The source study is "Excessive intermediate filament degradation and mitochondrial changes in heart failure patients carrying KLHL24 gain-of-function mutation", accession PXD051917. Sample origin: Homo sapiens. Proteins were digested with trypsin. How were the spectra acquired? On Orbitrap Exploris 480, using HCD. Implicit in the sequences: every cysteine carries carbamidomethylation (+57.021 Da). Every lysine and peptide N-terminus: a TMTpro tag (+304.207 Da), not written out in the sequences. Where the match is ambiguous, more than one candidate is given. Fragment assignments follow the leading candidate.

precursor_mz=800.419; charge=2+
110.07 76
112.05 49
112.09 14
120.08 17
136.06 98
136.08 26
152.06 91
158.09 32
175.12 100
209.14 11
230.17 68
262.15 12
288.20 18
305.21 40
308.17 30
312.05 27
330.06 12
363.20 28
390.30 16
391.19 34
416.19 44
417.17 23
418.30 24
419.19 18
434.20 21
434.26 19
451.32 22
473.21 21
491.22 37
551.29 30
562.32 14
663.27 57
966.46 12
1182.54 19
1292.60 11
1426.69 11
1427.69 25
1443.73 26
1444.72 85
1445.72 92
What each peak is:
y1: 175.12
y5: 551.29
y9: 966.46
y11: 1182.54
b1: 418.30
y1-NH3: 158.09
a1: 390.30
Imm-R-NH3: 112.09
Imm-F: 120.08
whole tag: 305.21
Peptide candidates:
1. ISENTAEGTAFR [very likely]
Mods: only the fixed ones | Elemental formula: C62[13C]7H111N17[15N]2O24 | Share of listed intensity explained: 22% | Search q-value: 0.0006